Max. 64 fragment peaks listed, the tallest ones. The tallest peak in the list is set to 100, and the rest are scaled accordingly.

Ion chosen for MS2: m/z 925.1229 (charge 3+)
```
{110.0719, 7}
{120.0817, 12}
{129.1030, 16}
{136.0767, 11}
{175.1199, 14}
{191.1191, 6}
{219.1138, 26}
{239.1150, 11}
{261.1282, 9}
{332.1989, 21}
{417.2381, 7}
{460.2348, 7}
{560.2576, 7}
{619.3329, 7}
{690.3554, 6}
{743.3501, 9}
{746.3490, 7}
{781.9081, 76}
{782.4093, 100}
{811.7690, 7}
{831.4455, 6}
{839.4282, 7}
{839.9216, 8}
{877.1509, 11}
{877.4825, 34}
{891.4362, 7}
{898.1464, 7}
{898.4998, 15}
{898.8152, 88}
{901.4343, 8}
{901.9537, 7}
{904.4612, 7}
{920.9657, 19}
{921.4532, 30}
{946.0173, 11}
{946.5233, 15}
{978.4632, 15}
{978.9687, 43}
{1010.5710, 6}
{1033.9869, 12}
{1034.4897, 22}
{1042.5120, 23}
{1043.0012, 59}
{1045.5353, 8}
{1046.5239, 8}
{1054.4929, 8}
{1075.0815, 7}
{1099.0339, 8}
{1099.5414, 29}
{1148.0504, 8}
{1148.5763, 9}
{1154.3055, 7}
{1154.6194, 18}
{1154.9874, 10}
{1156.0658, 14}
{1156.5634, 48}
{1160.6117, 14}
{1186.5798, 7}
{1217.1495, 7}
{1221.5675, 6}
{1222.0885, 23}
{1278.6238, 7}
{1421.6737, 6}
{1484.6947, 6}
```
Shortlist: no confident match

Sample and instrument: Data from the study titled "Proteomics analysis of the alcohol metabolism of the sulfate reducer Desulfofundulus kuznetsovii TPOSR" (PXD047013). Sample from Desulfofundulus sp. TPOSR. Experimental condition: strain: TPOSR (DSM 110707); genome: GCF_011393055.1; material: cells; treatment: lactate (20 mM) as electron donor; time: mid-exponential phase. The digestion used trypsin. MS2 spectra: HCD, acquired on Orbitrap Exploris 480.